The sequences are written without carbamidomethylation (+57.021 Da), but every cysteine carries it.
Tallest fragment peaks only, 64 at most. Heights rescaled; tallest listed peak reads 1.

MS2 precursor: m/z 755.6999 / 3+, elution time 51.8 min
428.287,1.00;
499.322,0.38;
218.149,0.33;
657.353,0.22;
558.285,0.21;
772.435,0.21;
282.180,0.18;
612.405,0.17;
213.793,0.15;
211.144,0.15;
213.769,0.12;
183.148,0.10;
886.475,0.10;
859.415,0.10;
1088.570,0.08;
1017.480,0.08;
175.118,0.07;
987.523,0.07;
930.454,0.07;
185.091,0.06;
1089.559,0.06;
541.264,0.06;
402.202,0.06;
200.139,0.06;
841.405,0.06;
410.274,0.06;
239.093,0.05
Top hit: KTDNVVSN[Deamidated]ASCTTNCLAPLAK - very strong, 98%
Modifications: deamidation on N8
Chemical formula: C92H157N27O35S2
Calculated monoisotopic mass: 2264.0777 Da
Precursor mass error: +0.1 ppm
Share of listed intensity explained: 86%
Bond coverage: 13 of 20
From protein: Glyceraldehyde-3-phosphate dehydrogenase (DPMN_123012, A0A9D4GTI0)
Organism: Dreissena polymorpha
Neutral mass: 2264.078 Da
What each peak is: 183.148 [int(PL-CO)] | 200.139 [y(2)-H2O+] | 211.144 [int(PL)] | 218.149 [y(2)+] | 282.180 [int(LAP)] | 410.274 [y(4)-H2O+] | 428.287 [y(4)+] | 499.322 [y(5)+] | 541.264 [b(5)-NH3+] | 558.285 [b(5)+] | 612.405 [y(6)+] | 657.353 [b(6)+] | 772.435 [y(7)+] | 841.405 [b(8)-H2O+] | 859.415 [b(8)+] | 886.475 [y(8)+] | 930.454 [b(9)+] | 987.523 [y(9)+] | 1017.480 [b(10)+] | 1088.570 [y(10)+]

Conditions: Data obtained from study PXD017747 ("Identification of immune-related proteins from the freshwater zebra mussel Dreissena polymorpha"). Origin (species): Dreissena polymorpha. The protein sample was treated with trypsin for digestion. Instrument | Q Exactive HF.